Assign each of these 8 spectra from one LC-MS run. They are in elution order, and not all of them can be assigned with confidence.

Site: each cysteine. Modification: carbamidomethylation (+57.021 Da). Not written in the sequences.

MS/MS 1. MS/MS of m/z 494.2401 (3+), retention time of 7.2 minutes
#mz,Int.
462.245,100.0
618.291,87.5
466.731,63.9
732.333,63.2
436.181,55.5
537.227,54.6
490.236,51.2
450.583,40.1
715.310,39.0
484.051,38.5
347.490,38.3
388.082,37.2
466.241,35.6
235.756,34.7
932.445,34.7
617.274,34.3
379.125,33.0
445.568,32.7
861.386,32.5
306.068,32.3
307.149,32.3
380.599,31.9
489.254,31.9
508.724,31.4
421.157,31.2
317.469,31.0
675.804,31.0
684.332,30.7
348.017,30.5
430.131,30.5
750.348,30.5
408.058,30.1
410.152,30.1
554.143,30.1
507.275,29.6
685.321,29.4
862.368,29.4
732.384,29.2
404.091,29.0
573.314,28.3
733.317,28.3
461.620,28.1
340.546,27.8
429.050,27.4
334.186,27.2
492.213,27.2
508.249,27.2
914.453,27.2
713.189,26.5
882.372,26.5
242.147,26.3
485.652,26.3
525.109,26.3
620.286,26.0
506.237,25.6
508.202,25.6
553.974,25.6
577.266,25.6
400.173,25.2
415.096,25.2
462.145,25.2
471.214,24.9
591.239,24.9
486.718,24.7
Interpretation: LQLQHQN[-17.0265]VTCEK (very low); alternatively LQLQHQ[-17.0265]NVTCEK (very low); alternatively LQLQ[-17.0265]HQNVTCEK (very low)
Too few site-determining ions to place the modification firmly.
Measured neutral mass: 1479.698 Da
Interpreted peaks for the leading candidate: 618.291 = y5-H2O | 436.181 = y3 | 537.227 = y4 | 675.804 = y11-NH3(2+) | 733.317 = y6 | 242.147 = b2 | 620.286 = y10(2+)

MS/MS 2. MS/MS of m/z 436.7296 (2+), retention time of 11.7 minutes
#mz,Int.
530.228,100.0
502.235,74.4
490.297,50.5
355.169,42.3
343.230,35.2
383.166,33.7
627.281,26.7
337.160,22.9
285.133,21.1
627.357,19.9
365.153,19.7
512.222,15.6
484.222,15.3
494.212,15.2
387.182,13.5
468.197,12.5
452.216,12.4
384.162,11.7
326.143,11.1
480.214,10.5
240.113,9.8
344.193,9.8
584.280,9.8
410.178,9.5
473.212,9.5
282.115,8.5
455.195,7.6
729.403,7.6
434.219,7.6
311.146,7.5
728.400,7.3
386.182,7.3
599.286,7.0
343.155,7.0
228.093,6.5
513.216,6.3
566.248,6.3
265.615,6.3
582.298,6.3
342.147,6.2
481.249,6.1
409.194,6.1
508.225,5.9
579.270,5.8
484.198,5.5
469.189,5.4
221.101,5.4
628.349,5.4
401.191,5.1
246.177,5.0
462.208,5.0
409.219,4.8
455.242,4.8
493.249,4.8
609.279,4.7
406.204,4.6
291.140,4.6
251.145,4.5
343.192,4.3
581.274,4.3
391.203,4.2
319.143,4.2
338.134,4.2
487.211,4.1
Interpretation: GSTHFPVK (high)
Calculated mass: 871.4552 Da | Precursor mass error: -12.1 ppm | Measured neutral mass: 871.445 Da
Interpreted peaks: 530.228 = b5 | 502.235 = a5 | 490.297 = y4 | 355.169 = a4 | 343.230 = y3 | 383.166 = b4 | 627.281 = b6 | 627.357 = y5 | 365.153 = b4-H2O | 512.222 = b5-H2O | 326.143 = int. STH | 344.193 = int. FPV | 473.212 = int. STHF | 728.400 = y6 | 599.286 = a6 | 228.093 = b3-H2O | 265.615 = b5(2+) | 481.249 = int. HFPV | 246.177 = y2 | 609.279 = b6-H2O

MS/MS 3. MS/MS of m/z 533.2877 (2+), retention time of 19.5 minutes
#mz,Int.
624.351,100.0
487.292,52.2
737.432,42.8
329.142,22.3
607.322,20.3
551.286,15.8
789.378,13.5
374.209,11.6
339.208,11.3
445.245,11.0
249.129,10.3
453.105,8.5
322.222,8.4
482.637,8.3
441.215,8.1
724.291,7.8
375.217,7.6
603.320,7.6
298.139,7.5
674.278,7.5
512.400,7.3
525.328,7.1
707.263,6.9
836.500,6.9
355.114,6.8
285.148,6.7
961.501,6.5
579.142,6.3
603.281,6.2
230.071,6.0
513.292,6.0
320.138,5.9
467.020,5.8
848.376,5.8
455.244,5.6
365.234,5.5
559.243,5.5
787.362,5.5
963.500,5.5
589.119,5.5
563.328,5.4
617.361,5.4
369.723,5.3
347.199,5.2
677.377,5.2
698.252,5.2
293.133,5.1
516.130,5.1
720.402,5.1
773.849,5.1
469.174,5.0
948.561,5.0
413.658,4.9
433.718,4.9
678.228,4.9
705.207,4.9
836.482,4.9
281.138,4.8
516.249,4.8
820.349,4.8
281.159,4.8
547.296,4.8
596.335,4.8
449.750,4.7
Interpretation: DNVLHLAQR (high)
Calculated mass: 1064.5727 Da | Precursor mass error: -11.1 ppm | Measured neutral mass: 1064.561 Da
Interpreted peaks: 624.351 = y5 | 487.292 = y4 | 737.432 = y6 | 329.142 = b3 | 607.322 = y5-NH3 | 374.209 = y3 | 836.500 = y7 | 230.071 = b2 | 720.402 = y6-NH3 | 281.138 = b5-H2O(2+)

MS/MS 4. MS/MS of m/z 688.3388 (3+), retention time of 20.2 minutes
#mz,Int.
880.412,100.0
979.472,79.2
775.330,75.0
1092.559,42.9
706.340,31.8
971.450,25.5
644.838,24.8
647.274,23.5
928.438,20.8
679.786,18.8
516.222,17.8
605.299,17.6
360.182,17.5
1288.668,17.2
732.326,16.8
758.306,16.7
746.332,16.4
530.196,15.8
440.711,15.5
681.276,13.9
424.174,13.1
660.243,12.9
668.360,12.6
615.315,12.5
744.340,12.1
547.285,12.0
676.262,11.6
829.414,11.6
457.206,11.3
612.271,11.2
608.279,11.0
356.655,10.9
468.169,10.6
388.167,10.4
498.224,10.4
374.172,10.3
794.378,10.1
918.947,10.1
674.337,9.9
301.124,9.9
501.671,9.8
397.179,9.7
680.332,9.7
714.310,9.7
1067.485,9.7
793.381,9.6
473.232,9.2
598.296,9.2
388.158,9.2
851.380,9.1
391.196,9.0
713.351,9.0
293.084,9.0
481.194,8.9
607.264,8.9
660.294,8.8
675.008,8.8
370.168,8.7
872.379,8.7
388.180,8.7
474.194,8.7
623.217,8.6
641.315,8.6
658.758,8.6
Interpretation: [+43.0058]-VQDKTCPVIVSSTAHYSK (fairly high)
Calculated mass: 2062.0153 Da | Precursor mass error: -10.1 ppm | Measured neutral mass: 2061.995 Da
Interpreted peaks: 880.412 = y8 | 979.472 = y9 | 775.330 = b6 | 1092.559 = y10 | 706.340 = y6 | 971.450 = b8 | 644.838 = y12(2+) | 605.299 = y5 | 1288.668 = y12 | 758.306 = b6-NH3 | 440.711 = y8(2+) | 615.315 = b5 | 397.179 = int. STAH | 793.381 = y7 | 473.232 = int. QDKT | 598.296 = y16(3+) | 388.158 = int. HYS | 872.379 = b7 | 388.180 = b6(2+)

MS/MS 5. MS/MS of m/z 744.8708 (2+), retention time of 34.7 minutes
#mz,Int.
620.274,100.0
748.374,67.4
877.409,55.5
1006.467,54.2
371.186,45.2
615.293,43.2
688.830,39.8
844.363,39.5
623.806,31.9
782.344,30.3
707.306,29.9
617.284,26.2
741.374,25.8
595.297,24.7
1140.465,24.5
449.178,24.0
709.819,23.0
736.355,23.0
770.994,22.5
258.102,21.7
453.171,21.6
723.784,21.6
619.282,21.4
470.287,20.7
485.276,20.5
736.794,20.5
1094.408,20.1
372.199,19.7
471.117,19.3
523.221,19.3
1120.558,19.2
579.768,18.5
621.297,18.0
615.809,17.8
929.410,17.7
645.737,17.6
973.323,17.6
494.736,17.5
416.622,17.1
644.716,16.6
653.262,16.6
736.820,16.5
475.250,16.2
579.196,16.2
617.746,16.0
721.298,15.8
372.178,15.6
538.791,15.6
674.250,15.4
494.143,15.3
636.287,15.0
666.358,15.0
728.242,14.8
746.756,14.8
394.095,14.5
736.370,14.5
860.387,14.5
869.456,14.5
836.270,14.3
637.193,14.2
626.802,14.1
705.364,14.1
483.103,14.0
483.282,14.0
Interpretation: LEQLQEKPCSTR (high)
Calculated mass: 1487.7402 Da | Precursor mass error: -8.8 ppm | Measured neutral mass: 1487.727 Da
Interpreted peaks: 620.274 = y5 | 748.374 = y6 | 877.409 = y7 | 371.186 = b3 | 615.293 = y10-NH3(2+) | 623.806 = y10(2+) | 741.374 = b6 | 595.297 = b5-NH3 | 523.221 = y4 | 475.250 = b8-NH3(2+) | 736.370 = p-NH3(2+) | 860.387 = y7-NH3 | 869.456 = b7

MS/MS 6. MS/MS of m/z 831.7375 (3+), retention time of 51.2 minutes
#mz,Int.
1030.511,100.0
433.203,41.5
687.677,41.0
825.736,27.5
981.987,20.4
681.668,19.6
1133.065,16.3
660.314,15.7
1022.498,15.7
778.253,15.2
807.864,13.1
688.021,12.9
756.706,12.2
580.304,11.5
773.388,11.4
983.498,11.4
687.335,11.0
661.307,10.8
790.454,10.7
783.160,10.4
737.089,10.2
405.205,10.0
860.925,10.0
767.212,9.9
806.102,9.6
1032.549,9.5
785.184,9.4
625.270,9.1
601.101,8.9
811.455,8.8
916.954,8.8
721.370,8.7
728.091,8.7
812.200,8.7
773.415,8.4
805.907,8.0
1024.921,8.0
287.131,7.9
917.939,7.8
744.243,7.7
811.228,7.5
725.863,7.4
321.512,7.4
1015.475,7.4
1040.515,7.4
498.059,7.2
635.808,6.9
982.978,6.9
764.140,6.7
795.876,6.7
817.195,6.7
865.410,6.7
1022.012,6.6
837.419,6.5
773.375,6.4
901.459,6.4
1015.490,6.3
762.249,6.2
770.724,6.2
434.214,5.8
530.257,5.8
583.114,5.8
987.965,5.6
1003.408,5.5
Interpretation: LDGFPPGRPSPENLNQICLPDR picked at isotope +1 (low)
Measured neutral mass: 2492.191 Da (M+1 peak)
Interpreted peaks: 1030.511 = y18(2+) | 433.203 = b4 | 825.736 = p-NH3(3+) | 981.987 = y17(2+) | 660.314 = y5 | 773.388 = y6 | 916.954 = b17(2+) | 725.863 = y12-H2O(2+) | 1022.012 = y18-NH3(2+) | 901.459 = y7 | 1015.490 = y8 | 530.257 = b5 | 987.965 = b18-H2O(2+)

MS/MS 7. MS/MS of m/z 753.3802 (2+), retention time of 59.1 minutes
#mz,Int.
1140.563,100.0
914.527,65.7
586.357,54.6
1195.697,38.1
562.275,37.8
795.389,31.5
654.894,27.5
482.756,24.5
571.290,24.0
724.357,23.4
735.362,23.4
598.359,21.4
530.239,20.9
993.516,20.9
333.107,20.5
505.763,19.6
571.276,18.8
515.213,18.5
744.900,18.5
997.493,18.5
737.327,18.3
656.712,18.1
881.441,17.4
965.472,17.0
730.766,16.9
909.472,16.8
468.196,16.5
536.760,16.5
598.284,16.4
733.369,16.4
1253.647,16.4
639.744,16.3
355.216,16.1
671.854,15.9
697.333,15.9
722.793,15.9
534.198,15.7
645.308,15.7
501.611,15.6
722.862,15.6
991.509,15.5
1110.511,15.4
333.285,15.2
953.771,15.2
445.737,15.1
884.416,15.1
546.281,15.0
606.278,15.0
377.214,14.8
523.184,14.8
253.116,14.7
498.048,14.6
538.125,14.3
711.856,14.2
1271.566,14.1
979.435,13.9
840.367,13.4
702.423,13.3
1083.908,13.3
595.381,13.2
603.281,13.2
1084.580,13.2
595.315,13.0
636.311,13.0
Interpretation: KQPPSDAALTMLSF (medium)
Measured neutral mass: 1504.746 Da
Interpreted peaks: 1140.563 = b11 | 562.275 = b11-NH3(2+) | 795.389 = b8 | 724.357 = b7 | 598.284 = y5 | 1253.647 = b12 | 991.509 = b10-H2O | 445.737 = b9-H2O(2+) | 253.116 = y2

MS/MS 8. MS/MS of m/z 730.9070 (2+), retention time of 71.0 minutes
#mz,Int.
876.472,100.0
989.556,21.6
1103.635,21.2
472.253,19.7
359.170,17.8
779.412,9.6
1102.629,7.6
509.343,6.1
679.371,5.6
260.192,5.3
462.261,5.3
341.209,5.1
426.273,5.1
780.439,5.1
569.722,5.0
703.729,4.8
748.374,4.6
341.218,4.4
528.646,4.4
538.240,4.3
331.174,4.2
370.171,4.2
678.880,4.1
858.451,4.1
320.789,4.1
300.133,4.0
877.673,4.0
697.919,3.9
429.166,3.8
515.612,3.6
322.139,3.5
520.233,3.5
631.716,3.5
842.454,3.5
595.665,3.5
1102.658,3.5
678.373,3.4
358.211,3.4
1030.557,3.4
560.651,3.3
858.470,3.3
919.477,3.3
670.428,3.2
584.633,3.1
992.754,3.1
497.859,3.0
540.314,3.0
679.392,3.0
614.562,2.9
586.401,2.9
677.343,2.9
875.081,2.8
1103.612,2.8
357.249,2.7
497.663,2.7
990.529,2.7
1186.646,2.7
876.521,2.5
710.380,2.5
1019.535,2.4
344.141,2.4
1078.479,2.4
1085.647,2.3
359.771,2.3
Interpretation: NMLLIPTSFSPLK (high)
Calculated mass: 1459.8109 Da | Precursor mass error: -7.8 ppm | Measured neutral mass: 1459.799 Da
Interpreted peaks: 876.472 = y8 | 989.556 = y9 | 472.253 = b4 | 359.170 = b3 | 1102.629 = y10 | 260.192 = y2 | 331.174 = a3 | 520.233 = int. PTSFS | 678.373 = y6 | 358.211 = int. MLL | 858.470 = y8-H2O | 357.249 = y3

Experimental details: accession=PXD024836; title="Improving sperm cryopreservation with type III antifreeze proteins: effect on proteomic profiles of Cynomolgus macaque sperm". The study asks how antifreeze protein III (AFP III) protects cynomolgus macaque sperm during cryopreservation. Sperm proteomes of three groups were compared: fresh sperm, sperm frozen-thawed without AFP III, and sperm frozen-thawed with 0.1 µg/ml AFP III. Sample conditions: organism: Macaca fascicularis; material: sperm. Proteolytic enzyme: trypsin. The measurements were made on timsTOF Pro.